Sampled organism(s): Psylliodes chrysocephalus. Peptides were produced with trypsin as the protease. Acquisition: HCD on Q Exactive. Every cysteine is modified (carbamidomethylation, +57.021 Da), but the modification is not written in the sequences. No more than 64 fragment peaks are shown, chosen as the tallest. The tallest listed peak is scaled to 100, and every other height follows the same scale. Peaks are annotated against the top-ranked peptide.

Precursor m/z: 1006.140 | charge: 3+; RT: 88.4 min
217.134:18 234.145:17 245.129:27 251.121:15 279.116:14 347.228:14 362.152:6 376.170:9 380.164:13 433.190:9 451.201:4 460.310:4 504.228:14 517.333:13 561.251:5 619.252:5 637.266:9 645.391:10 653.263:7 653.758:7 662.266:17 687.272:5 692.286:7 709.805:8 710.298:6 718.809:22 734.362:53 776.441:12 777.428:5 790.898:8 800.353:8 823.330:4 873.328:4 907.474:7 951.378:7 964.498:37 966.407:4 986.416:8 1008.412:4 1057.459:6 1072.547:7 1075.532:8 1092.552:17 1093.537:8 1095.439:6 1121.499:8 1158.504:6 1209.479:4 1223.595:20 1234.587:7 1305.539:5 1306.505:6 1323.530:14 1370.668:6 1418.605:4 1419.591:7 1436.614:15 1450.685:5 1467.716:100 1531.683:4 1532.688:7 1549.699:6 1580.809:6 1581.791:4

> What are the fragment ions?
217.134 (int(PF-CO)), 234.145 (y2), 245.129 (int(PF)), 251.121 (a2), 279.116 (b2), 347.228 (y3), 362.152 (b3-H2O), 376.170 (int(PFM)), 380.164 (b3), 433.190 (b4-H2O), 451.201 (b4), 460.310 (y4), 504.228 (int(PFMQ)), 517.333 (y5), 561.251 (int(PFMQG)), 619.252 (b6-H2O), 637.266 (b6), 645.391 (y6), 692.286 (int(PFMQGM)), 734.362 (y13++), 776.441 (y7), 790.898 (y14++), 907.474 (y8), 964.498 (y9), 966.407 (b10), 1075.532 (y10-NH3), 1092.552 (y10), 1095.439 (b11), 1209.479 (b12), 1223.595 (y11), 1306.505 (b13-NH3), 1323.530 (b13), 1370.668 (y12), 1418.605 (b14-H2O), 1419.591 (b14-NH3), 1436.614 (b14), 1450.685 (y13-NH3), 1467.716 (y13), 1531.683 (b15-H2O), 1532.688 (b15-NH3), 1549.699 (b15), 1580.809 (y14)

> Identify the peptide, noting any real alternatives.
MFTAGEGSGQENNLLPFMQGMMQGLLSK
Estimated probability: 0.99

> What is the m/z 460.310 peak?
At m/z 460.310 the ion is y4, which denotes the last 4 residues (LLSK), charge 1+.